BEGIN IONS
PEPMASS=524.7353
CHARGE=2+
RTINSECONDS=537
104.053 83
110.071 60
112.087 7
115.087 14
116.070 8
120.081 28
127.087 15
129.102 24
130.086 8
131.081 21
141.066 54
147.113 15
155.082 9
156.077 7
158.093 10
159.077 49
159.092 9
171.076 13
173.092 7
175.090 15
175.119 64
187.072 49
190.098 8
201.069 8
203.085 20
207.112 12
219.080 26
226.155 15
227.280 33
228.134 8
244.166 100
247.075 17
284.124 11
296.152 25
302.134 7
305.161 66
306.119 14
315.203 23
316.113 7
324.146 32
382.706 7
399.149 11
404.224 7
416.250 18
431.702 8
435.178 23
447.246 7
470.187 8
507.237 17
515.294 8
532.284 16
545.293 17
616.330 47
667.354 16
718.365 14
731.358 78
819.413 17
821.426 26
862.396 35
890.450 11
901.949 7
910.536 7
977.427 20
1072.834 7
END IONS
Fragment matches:
* 147.113 = y1
* 244.166 = y2
* 315.203 = y3
* 416.250 = y4
* 545.293 = y5
* 616.330 = y6
* 731.358 = y7
* 862.396 = y8
* 431.702 = y8²⁺
* 977.427 = y9
* 187.072 = b2
* 129.102 = y1-H2O
* 130.086 = y1-NH3
* 226.155 = y2-H2O
* 159.077 = a2
* 284.124 = internal AET-H2O
* 302.134 = internal AET
* 316.113 = internal DAE
* 104.053 = immonium M
Ranked matches: {"ADMDAETAPK": "very strong, 99%"}
Modifications: none
Calculated mass: 1047.4543 Da
Error: +1.7 ppm
Share of listed intensity explained: 43%
Bonds covered: 9 of 9
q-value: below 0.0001
Measured neutral mass: 1047.456 Da
Residues the ladder does not order: none

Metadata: Protein digestion was performed with trypsin. The data were collected using HCD fragmentation.